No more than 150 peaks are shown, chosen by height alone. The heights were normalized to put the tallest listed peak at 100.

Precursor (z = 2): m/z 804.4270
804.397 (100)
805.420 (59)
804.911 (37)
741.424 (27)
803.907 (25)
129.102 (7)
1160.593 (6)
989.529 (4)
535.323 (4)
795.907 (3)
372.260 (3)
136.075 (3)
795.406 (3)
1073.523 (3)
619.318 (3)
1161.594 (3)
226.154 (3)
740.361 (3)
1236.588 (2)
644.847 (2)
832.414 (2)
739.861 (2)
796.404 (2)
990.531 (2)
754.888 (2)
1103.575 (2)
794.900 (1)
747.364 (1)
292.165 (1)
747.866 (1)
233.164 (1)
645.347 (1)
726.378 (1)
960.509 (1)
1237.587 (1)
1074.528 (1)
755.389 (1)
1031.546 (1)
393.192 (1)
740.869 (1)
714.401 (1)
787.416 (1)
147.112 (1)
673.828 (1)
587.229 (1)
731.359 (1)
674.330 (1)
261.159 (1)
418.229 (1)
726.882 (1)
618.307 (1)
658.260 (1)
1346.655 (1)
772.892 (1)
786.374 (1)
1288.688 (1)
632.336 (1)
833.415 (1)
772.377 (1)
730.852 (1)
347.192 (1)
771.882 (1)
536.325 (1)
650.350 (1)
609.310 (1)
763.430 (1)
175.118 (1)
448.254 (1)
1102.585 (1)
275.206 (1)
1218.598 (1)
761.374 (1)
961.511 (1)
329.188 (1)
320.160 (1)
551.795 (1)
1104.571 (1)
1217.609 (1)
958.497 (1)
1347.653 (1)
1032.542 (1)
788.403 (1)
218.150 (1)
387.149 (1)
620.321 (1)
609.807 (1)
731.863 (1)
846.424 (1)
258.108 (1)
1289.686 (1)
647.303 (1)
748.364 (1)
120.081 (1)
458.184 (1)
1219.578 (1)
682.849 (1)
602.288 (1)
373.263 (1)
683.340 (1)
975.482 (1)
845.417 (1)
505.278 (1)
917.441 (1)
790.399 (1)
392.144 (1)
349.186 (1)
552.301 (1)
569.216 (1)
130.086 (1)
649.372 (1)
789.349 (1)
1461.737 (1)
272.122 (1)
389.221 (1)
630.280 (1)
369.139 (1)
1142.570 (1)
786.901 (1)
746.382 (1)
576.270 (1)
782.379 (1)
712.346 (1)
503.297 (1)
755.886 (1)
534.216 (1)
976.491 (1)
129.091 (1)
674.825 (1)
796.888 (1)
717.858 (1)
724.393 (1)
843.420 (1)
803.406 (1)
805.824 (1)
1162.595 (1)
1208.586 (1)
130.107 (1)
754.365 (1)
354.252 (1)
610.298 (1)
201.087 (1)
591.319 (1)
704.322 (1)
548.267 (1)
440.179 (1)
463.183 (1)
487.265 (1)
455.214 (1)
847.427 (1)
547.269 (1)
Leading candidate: VGYKGNPELDYPKK
Assignment confidence: 99%
Calculated mass: 1606.8355 Da | Precursor mass error: +2.4 ppm | Matched intensity: 20% | Neutral mass: 1606.839 Da
Fragment annotation:
* 129.102 = a2
* 130.086 = y1-NH3
* 130.107 = a2 isotope
* 136.075 = immonium Y
* 147.112 = y1
* 226.154 = internal-PK
* 275.206 = y2
* 292.165 = a3
* 320.160 = b3
* 349.186 = internal-GYK
* 354.252 = y3-H2O
* 372.260 = y3
* 373.263 = y3 isotope
* 448.254 = b4
* 455.214 = internal-PELD
* 487.265 = b5-H2O
* 505.278 = b5
* 535.323 = y4
* 536.325 = y4 isotope
* 602.288 = b6-NH3
* 619.318 = b6
* 620.321 = b6 isotope
* 632.336 = y5-H2O
* 644.847 = y11^2+
* 645.347 = y11^2+ isotope
* 650.350 = y5
* 717.858 = y12-NH3^2+
* 726.378 = y12^2+
* 726.882 = y12^2+ isotope
* 746.382 = y13-NH3^2+
* 754.888 = y13^2+
* 755.389 = y13^2+ isotope
* 755.886 = y13^2+ 2nd isotope
* 763.430 = y6
* 795.907 = prec-NH3^2+
* 796.404 = prec-NH3^2+ isotope
* 845.417 = b8
* 958.497 = b9
* 989.529 = y8
* 990.531 = y8 isotope
* 1073.523 = b10
* 1074.528 = b10 isotope
* 1103.575 = y9
* 1104.571 = y9 isotope
* 1160.593 = y10
* 1161.594 = y10 isotope
* 1162.595 = y10 2nd isotope
* 1208.586 = a11
* 1236.588 = b11
* 1237.587 = b11 isotope
* 1288.688 = y11
* 1289.686 = y11 isotope
* 1461.737 = b13
Probable co-eluting peptide: IFEDAAKAEERAEK, charge 2, m/z 803.91; its peaks: b2 261.159, y3 347.192, b6 647.303, y6 761.374, y7 832.414, y8 960.509, b9 975.482, y9 1031.546, y10 1102.585, y11 1217.609, y12 1346.655

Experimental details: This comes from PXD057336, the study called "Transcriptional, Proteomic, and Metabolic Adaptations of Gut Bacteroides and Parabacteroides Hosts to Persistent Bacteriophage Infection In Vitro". The protease used was trypsin. Instrument: Orbitrap Exploris 480 (fragmentation by HCD).